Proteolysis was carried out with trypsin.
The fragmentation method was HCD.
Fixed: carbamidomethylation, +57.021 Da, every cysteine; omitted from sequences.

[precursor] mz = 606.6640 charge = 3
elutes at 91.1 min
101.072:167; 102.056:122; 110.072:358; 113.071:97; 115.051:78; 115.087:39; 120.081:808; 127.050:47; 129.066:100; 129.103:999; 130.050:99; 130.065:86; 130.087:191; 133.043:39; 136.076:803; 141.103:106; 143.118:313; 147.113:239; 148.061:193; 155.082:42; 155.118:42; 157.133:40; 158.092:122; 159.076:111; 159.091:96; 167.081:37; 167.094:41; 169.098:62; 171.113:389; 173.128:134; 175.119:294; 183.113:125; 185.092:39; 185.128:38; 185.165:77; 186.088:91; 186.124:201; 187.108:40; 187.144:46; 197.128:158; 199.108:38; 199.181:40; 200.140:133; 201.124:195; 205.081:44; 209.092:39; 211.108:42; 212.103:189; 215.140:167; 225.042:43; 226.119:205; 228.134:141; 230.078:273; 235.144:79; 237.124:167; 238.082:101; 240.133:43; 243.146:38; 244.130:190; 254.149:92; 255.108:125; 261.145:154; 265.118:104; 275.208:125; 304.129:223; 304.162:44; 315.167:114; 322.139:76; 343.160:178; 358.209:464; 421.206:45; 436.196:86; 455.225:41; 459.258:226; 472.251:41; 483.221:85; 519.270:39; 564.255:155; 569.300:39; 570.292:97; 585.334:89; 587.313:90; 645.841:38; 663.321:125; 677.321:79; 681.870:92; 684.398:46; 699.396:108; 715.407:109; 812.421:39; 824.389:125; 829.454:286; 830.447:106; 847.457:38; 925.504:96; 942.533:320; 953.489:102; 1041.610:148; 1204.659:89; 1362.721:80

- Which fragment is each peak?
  {"147.113": "y1 +K", "358.209": "y3 +PN", "459.258": "y4 +T", "587.313": "y5 +Q", "715.407": "y6 +K", "829.454": "y7 +N", "942.533": "y8 +I", "1041.610": "y9 +V", "1204.659": "y10 +Y", "1362.721": "y12 +GT", "681.870": "y12(2+)", "171.113": "b2 +LG", "228.134": "b3 +G", "343.160": "b4 +D", "129.103": "y1-18", "130.087": "y1-17", "243.146": "y2-18", "244.130": "y2-17", "569.300": "y5-18", "570.292": "y5-17", "812.421": "y7-17", "925.504": "y8-17", "143.118": "a2", "200.140": "a3", "315.167": "a4", "230.078": "int. GGD", "304.129": "int. GTY-18", "322.139": "int. GTY", "421.206": "int. GTYV", "472.251": "int. NKQT", "101.072": "Imm-Q", "136.076": "Imm-Y"}

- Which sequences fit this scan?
  LGGDLGTYVINKQTPNK, 99%

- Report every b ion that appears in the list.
  b2, b3 and b4.

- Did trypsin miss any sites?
  1, namely after K12.

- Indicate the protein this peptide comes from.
  Frataxin, mitochondrial (FXN, Q16595), residues 136 to 152.

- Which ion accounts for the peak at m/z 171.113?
  Ion: b2. m/z: 171.113. Corresponds to the first 2 residues (LG), charge 1+.